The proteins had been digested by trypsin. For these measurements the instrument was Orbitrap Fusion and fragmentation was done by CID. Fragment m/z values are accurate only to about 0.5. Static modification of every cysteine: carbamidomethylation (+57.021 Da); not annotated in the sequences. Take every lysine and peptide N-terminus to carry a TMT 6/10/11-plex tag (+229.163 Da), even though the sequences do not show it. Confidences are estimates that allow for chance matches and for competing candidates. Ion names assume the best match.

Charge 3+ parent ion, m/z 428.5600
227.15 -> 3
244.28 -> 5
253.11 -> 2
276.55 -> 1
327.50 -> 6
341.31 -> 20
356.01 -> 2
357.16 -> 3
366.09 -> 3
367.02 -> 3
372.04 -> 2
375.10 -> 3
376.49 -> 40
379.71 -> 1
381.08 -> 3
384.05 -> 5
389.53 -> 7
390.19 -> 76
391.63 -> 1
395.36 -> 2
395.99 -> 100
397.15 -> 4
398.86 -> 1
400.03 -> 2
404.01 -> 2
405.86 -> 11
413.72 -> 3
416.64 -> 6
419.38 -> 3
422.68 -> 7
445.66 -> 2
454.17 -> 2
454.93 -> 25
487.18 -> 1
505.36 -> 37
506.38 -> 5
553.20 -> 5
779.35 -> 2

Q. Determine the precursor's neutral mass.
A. Result 1282.658 Da; calc: (m/z − 1.00728) × 3.

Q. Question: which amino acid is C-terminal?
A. K (lysine).

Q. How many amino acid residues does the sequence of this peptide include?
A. It has 7 residues.

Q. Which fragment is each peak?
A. y1+ 376.49, y2+ 505.36, b3+ 553.20, b5+ 779.35, b5++ 390.19, b6++ 454.93, b5-H3PO4++ 341.31, b6-H3PO4++ 405.86, precursor-H3PO4+++ 395.99, y2+ iso1 506.38

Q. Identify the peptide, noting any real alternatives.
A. AAT(+79.97)PEEK (very likely)